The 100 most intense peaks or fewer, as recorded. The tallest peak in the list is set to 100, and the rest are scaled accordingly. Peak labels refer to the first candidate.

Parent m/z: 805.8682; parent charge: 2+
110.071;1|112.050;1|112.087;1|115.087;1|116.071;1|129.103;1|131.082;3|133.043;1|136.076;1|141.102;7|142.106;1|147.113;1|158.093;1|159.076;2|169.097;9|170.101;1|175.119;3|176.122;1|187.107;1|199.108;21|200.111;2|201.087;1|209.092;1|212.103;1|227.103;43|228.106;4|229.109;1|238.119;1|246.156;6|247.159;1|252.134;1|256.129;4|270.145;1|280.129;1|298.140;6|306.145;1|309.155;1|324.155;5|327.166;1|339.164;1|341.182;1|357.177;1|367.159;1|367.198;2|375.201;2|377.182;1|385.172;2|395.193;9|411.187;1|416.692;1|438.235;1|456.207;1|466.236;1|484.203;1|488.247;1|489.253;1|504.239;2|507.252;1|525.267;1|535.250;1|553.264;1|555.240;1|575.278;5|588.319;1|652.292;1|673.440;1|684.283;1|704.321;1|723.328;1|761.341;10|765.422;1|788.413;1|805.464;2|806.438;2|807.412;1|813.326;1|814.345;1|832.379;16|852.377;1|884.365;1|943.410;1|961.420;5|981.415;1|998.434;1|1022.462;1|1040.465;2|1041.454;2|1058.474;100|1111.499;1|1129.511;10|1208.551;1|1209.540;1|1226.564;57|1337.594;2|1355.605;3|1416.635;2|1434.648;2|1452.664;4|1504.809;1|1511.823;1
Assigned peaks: 175.119 -> y1 +R, 246.156 -> y2 +A, 375.201 -> y3 +E, 504.239 -> y4 +E, 575.278 -> y5 +A, 704.321 -> y6 +E, 761.341 -> y7 +G, 832.379 -> y8 +A, 416.692 -> y8(2+), 961.420 -> y9 +E, 1058.474 -> y10 +P, 1129.511 -> y11 +A, 1226.564 -> y12 +P, 1355.605 -> y13 +E, 1452.664 -> y14 +P, 159.076 -> b2 +SA, 256.129 -> b3 +P, 385.172 -> b4 +E, 553.264 -> b6 +PA, 158.093 -> y1-17, 943.410 -> y9-18, 1040.465 -> y10-18, 1041.454 -> y10-17, 1111.499 -> y11-18, 1208.551 -> y12-18, 1209.540 -> y12-17, 1337.594 -> y13-18, 1434.648 -> y14-18, 238.119 -> b3-18, 367.159 -> b4-18, 535.250 -> b6-18, 131.082 -> a2, 357.177 -> a4, 525.267 -> a6, 141.102 -> int AP-28, 169.097 -> int AP, 199.108 -> int PE-28, 201.087 -> int EA, 209.092 -> int PE-18, 227.103 -> int PE, 280.129 -> int APE-18, 298.140 -> int APE, 306.145 -> int PEP-18, 324.155 -> int PEP, 395.193 -> int APEP, 484.203 -> int PEAGE, 555.240 -> int PEAGEA, 112.087 -> imm(R-17), 142.106 -> int AP-28 iso1, 170.101 -> int AP iso1, 176.122 -> y1 iso1, 200.111 -> int PE-28 iso1, 228.106 -> int PE iso1, 229.109 -> int PE iso2, 247.159 -> y2 iso1
Call: SAPEPAPEAGEAEEAR
ID confidence: 99%
Formula: C66H103N19O28 | Bond coverage: 14 of 15 | Precursor neutral mass: 1609.722 Da | Stretches of unproven order: S1-A2

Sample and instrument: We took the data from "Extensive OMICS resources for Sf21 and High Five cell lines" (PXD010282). Species in the dataset: Spodoptera frugiperda and Trichoplusia ni. Digestion protease: trypsin. Processing: isotope clusters collapsed and converted to charge 1; other peaks left as measured.